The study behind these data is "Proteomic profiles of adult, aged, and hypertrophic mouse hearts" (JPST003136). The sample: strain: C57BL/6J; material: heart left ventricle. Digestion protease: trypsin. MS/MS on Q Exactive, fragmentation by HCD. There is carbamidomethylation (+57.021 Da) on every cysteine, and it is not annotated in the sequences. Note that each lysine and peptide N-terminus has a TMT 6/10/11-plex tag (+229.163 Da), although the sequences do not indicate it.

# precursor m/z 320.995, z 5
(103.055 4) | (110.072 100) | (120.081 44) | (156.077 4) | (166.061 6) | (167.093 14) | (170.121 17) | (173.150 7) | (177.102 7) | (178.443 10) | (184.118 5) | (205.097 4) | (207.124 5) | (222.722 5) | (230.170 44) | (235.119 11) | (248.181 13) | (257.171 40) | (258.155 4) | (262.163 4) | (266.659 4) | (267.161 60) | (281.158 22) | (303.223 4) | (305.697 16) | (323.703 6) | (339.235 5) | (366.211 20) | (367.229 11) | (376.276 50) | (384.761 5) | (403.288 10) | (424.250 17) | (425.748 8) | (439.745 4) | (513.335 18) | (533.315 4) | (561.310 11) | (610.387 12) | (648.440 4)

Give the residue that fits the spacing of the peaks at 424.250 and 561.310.
Difference 137.060, in line with histidine (H) (residue mass 137.059).

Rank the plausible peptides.
HGHLGFLPHK
Assignment confidence: secure, 99%

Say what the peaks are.
y1 at 376.276 | y2 at 513.335 | y2 2+ at 257.171 | y3 at 610.387 | y3 2+ at 305.697 | b1 at 367.229 | b1 2+ at 184.118 | b2 at 424.250 | b3 at 561.310 | b3 2+ at 281.158 | b5 2+ at 366.211 | b6 2+ at 439.745 | a1 at 339.235 | a3 at 533.315 | internal GF-CO at 177.102 | internal GF at 205.097 | internal PH-CO at 207.124 | internal PH at 235.119 | imm(H) at 110.072 | imm(F) at 120.081 | cleaved tag at 230.170

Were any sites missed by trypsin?
No missed cleavages.

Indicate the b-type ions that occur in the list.
b1, b2, b3, b5 and b6.

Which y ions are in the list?
y1, y2 and y3.